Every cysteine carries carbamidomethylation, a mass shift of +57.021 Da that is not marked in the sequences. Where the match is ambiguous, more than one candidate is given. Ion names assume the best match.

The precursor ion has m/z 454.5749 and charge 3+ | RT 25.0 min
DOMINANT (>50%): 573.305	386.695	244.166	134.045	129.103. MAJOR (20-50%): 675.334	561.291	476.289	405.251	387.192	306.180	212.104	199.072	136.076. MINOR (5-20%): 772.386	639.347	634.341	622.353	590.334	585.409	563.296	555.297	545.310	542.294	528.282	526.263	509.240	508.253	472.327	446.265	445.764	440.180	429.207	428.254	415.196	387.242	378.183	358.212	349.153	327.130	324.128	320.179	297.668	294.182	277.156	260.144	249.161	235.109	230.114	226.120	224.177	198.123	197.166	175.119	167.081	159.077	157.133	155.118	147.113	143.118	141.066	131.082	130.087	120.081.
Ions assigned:
* 134.045 = y1
* 446.265 = y4
* 561.291 = y5
* 675.334 = y6
* 772.386 = y7
* 386.695 = y7^2+
* 405.251 = b3
* 476.289 = b4
* 590.334 = b5
* 428.254 = y4-18
* 378.183 = y7-17^2+
* 224.177 = b2-18
* 387.242 = b3-18
* 573.305 = b5-17
* 327.130 = int PND
* 349.153 = int YAN
* 526.263 = int PNDKA
* 639.347 = int PNDKAL
* 136.076 = immonium Y
Top candidate: KLYANPNDKALD - 99%
Modifications: none
Molecular formula: C60H96N16O20
Theoretical neutral mass: 1360.6987 Da
Matched intensity: 38%
Bond coverage: 7 of 11

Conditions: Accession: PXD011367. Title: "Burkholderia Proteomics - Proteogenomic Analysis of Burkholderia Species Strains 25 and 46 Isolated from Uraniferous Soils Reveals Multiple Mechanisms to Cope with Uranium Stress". Organism: Burkholderia sp. H5.7(2011). Sample conditions: strain: SRS-46; genome: SAMN08567954; material: cells; treatment: untreated (no uranium); dose: 0 µM uranium; time: 1 day; medium: 4 M medium with 0.04% yeast extract. enzyme=trypsin. Spectra were acquired on Q Exactive.